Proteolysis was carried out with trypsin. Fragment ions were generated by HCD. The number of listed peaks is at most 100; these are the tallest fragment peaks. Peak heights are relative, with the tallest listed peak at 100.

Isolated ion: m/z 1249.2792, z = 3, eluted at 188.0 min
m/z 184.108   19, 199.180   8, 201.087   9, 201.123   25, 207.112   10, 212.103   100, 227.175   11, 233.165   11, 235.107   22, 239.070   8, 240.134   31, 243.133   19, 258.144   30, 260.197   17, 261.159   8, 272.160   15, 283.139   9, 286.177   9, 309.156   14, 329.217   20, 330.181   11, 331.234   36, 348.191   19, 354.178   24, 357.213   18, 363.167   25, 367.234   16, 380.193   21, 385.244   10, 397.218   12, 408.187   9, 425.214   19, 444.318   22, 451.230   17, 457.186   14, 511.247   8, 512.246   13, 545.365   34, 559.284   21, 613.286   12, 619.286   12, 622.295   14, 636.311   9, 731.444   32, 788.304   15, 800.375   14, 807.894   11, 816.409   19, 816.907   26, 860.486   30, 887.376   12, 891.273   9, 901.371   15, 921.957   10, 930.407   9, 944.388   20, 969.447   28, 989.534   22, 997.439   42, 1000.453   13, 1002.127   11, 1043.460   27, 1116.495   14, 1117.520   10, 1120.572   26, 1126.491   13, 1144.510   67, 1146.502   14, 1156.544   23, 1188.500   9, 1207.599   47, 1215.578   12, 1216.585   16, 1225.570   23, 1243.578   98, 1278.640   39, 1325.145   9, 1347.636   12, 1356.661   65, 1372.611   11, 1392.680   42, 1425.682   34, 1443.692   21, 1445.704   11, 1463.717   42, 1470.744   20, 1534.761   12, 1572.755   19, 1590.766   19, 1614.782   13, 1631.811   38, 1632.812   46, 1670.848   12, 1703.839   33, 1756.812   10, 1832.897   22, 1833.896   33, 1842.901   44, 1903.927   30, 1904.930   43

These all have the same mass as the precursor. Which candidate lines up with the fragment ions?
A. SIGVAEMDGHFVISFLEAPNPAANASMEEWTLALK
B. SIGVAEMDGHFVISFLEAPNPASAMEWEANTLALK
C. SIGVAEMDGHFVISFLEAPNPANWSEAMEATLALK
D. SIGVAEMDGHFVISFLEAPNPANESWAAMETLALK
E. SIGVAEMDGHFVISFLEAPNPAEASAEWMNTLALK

A, peptide SIGVAEMDGHFVISFLEAPNPAANASMEEWTLALK. b and y ion matches: 30 for A, 23 for B, 23 for C, 23 for D and 23 for E.

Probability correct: 99%
Peaks accounted for: 184.108 = int PN-CO | 201.087 = int AE | 201.123 = b2+ | 207.112 = int SF-CO | 212.103 = int PN | 233.165 = int FL-CO | 235.107 = int SF | 240.134 = b3-H2O+ | 243.133 = int LE | 258.144 = b3+ | 260.197 = y2+ | 261.159 = int FL | 283.139 = int APN | 286.177 = int TLA | 309.156 = int PNP | 329.217 = a4+ | 330.181 = int ISF-H2O | 331.234 = y3+ | 348.191 = int ISF | 354.178 = int NPAA | 357.213 = b4+ | 380.193 = int APNP | 425.214 = int PAANA | 444.318 = y4+ | 451.230 = int PNPAA | 457.186 = int DGHF | 512.246 = int PAANAS | 545.365 = y5+ | 613.286 = b12-H2O++ | 622.295 = b12++ | 731.444 = y6+ | 807.894 = y15-NH3++ | 816.409 = y15++ | 816.907 = y15++ 13C | 860.486 = y7+ | 921.957 = y17++ | 969.447 = a10+ | 989.534 = y8+ | 997.439 = b10+ | 1120.572 = y9+ | 1126.491 = b11-H2O+ | 1144.510 = b11+ | 1207.599 = y10+ | 1215.578 = a12+ | 1216.585 = a12+ 13C | 1225.570 = b12-H2O+ | 1243.578 = b12+ | 1278.640 = y11+ | 1356.661 = b13+ | 1392.680 = y12+ | 1425.682 = b14-H2O+ | 1443.692 = b14+ | 1445.704 = y13-H2O+ | 1463.717 = y13+ | 1534.761 = y14+ | 1572.755 = b15-H2O+ | 1590.766 = b15+ | 1614.782 = y15-NH3+ | 1631.811 = y15+ | 1632.812 = y15+ 13C | 1703.839 = b16+ | 1832.897 = b17+ | 1833.896 = b17+ 13C | 1842.901 = y17+ | 1903.927 = b18+ | 1904.930 = b18+ 13C